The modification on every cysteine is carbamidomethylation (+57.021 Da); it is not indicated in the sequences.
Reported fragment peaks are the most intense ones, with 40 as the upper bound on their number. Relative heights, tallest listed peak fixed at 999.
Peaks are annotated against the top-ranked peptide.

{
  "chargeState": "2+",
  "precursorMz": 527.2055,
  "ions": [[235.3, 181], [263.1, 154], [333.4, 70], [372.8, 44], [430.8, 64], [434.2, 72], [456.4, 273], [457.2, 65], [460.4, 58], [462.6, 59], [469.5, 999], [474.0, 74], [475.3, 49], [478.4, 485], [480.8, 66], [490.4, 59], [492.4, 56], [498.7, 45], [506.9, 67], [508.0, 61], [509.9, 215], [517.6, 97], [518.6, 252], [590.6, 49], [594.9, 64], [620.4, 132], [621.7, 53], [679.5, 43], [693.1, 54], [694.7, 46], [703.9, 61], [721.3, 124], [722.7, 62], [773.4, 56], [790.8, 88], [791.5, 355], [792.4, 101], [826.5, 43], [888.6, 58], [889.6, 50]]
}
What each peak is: y2 at 333.4 | y3 at 434.2 | y6 at 791.5 | y7(2+) at 469.5 | b2 at 263.1 | b5 at 620.4 | b6 at 721.3 | y4-H3PO4 at 492.4 | y6-H2O at 773.4 | a2 or y2-H3PO4 at 235.3 | parent-H3PO4(2+) at 478.4 | parent-H2O(2+) at 518.6 | y6 13C at 792.4
Suggested sequence: DFSNRTS[Phospho]F
Probability: 95%
Alternative assignments: none
Modified residues: phosphorylation on S7 | Calculated mass: 1052.3964 Da | Precursor error: +0.0 ppm | Cleavages seen: 4 of 7 | Precursor neutral mass: 1052.396 Da

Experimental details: The sample derives from Arabidopsis thaliana. Mass spectrometer: LTQ Orbitrap. The fragment scans are low resolution (about ±0.5 m/z).